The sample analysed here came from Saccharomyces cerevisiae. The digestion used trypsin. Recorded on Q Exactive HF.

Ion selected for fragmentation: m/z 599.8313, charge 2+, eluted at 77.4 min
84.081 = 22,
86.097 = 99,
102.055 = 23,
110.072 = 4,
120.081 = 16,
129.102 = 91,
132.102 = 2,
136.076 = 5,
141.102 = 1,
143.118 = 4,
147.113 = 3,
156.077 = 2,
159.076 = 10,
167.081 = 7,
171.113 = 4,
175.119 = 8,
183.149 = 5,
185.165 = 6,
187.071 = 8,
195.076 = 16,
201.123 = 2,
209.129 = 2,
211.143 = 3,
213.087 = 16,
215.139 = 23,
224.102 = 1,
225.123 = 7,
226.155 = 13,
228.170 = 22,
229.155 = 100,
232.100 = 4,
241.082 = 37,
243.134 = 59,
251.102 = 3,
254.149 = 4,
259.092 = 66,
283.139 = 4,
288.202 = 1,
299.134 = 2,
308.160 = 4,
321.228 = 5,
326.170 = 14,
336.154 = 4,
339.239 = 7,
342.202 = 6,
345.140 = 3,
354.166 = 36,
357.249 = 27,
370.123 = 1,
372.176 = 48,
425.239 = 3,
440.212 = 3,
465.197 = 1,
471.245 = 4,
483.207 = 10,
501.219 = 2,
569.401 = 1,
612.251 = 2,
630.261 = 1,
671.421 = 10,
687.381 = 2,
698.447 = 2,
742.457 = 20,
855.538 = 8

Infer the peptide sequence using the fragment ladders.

Converting the precursor at m/z 599.8313 (2+) to neutral mass gives 1197.648 Da.

y-ion ladder, read starting at the C-terminus, from H2O plus a proton (19.018):
y1 132.102: +113.084 = L/I
y2 229.155: +97.053 = P
y3 357.249: +128.094 = K
y5 569.401: +212.152 = maybe L/I + V; order not shown
y6 698.447: +129.046 = E
Taking the last y ion from MH+ leaves 500.21 = a stretch that the mass alone does not identify

Take a proton (1.007) as the start and read the b series from the N-terminus:
b2 259.092: +258.085 = a mass that would fit E + E
b3 372.176: +113.084 = L/I
b4 501.219: +129.043 = E
b5 630.261: +129.042 = E

Sequence with mass gaps: [258.085]LEE[212.152]KPL. Any L could be I.

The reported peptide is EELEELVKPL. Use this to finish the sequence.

258.085: EE, 258.085 by calculation
212.152: LV, 212.152 by calculation
Whole peptide: calculated 1197.649 Da, measured 1197.648.

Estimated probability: 99%
Peak identities: immonium K-NH3 84.081 | immonium L/I 86.097 | a1 102.055 | y1 132.102 | y2-H2O 211.143 | int. EL-CO 215.139 | int. EL-H2O 225.123 | int. KP 226.155 | int. VK 228.170 | y2 229.155 | b2-H2O 241.082 | int. EL 243.134 | b2 259.092 | y3-H2O 339.239 | int. ELV 342.202 | b3-H2O 354.166 | y3 357.249 | b3 372.176 | int. EELV 471.245 | b4-H2O 483.207 | b4 501.219 | y5 569.401 | b5-H2O 612.251 | b5 630.261 | y6 698.447